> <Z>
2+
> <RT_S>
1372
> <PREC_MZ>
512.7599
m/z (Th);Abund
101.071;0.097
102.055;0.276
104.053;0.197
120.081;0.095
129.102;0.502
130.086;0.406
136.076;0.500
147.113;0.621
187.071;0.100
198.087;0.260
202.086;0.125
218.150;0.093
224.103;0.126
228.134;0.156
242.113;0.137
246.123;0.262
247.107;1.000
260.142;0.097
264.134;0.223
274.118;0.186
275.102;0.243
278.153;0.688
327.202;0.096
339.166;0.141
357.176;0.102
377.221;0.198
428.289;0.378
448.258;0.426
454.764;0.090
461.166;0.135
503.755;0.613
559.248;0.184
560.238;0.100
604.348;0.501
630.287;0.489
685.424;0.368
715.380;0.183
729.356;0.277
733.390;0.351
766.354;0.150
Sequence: QYEGVAVMK [secure]
Share of listed intensity explained: 71% | Neutral mass: 1023.505 Da | Order taken from the database: Q1-Y2, G4-V5
Marked peaks: 101.07: a1; 102.06: immonium E; 104.05: immonium M; 129.10: y1-H2O; 130.09: y1-NH3; 136.08: immonium Y; 147.11: y1; 187.07: int EG; 228.13: int GVA; 260.14: y2-H2O; 264.13: a2; 274.12: b2-H2O; 275.10: b2-NH3; 278.15: y2; 327.20: int GVAV; 357.18: int EGVA; 377.22: y3; 448.26: y4; 461.17: b4-NH3; 503.76: p-H2O 2+; 559.25: b5-H2O; 560.24: b5-NH3; 604.35: y6; 630.29: b6-H2O; 715.38: y7-H2O; 729.36: b7-H2O; 733.39: y7

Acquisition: The specimen is from Homo sapiens. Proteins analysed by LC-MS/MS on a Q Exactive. Recorded for this sample: method: Q Exactive, LC-MS/MS. For these spectra the fragmentation method was HCD.